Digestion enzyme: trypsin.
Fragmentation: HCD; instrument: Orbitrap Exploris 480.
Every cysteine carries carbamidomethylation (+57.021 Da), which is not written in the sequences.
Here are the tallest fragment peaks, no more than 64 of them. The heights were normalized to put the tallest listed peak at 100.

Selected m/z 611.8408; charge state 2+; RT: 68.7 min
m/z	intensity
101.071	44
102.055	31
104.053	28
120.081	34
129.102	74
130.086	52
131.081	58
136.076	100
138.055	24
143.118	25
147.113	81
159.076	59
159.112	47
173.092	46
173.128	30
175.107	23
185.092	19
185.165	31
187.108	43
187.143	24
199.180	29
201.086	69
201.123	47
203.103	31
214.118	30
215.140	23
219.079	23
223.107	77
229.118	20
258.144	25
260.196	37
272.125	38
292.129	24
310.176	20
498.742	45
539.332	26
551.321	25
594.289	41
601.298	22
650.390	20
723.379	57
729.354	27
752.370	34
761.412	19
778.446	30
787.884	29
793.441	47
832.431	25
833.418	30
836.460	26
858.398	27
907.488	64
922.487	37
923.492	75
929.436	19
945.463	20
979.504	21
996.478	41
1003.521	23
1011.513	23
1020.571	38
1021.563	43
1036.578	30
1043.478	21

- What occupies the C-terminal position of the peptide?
  Residue: lysine (K).

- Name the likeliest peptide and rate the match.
  TTIEQVYGALK
Assignment confidence: probable

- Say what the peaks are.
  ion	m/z
immonium Q	101.071
immonium E	102.055
y1-H2O	129.102
y1-NH3	130.086
immonium Y	136.076
y1	147.113
a2	175.107
b2-H2O	185.092
b2	203.103
y2	260.196
internal-YGA	292.129
y5	551.321
y6	650.390
y7-NH3	761.412
y7	778.446
y8	907.488
b9-H2O	945.463
y9	1020.571

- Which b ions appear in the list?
  b2.

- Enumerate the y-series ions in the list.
  y1, y2, y5, y6, y7, y8 and y9.

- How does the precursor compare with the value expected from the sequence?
  A theoretical m/z of 611.8375 puts the error at +5.3 ppm.